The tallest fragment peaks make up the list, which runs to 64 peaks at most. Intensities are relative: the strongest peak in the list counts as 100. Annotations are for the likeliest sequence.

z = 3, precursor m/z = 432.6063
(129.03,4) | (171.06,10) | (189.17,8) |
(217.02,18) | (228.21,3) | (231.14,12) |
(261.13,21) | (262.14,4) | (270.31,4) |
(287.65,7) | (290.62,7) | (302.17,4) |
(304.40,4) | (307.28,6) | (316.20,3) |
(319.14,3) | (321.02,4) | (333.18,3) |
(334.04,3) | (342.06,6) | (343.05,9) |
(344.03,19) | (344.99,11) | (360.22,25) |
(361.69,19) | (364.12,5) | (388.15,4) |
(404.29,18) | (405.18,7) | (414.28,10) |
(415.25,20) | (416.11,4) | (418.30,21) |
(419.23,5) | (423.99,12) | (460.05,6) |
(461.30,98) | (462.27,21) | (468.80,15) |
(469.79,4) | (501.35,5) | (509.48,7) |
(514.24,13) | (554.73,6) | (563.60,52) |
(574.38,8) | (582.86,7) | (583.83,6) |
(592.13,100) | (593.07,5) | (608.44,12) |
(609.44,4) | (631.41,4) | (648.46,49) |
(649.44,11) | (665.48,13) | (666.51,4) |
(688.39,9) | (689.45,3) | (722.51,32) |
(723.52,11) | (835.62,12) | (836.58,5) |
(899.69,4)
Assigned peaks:
261.13  y(3)
360.22  y(4)
461.30  y(5)
231.14  y(5)++
574.38  y(6)
631.41  y(7)
316.20  y(7)++
688.39  y(8)
514.24  y(11)++
343.05  y(11)+++
563.60  y(12)++
592.13  y(13)++
171.06  b(2)
270.31  b(3)
608.44  b(6)
665.48  b(7)
333.18  b(7)++
722.51  b(8)
361.69  b(8)++
835.62  b(9)
418.30  b(9)++
468.80  b(10)++
462.27  y(5) isotope
609.44  b(6) isotope
666.51  b(7) isotope
689.45  y(8) isotope
723.52  b(8) isotope
836.58  b(9) isotope
Peptide: LGVKPLGGITVGGK 0.99
Modified residues: none
Chemical formula: C59H106N16O16
Calculated mass: 1294.7973 Da
Explained intensity: 64%
Backbone bonds with an ion: 9 of 13
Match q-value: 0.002
Measured neutral mass: 1294.797 Da
Residues the ladder does not order: K4-L6, G12-K14

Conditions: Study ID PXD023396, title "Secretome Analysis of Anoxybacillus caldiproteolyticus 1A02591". The sample originates from Thermaerobacillus caldiproteolyticus. Sample conditions: strain: 1A02591; material: culture supernatant (secretome); medium: casein medium (0.3% casein, 0.2% yeast extract, artificial seawater, pH 7.5); time: 12 h growth at 55°C; extract: TCA/acetone precipitated proteins, trypsin digest; genome: JAEILW000000000. Enzyme: trypsin. Mass spectrometer: LTQ Orbitrap Elite. Fragmentation method: CID. Fragment m/z values are accurate only to about 0.5.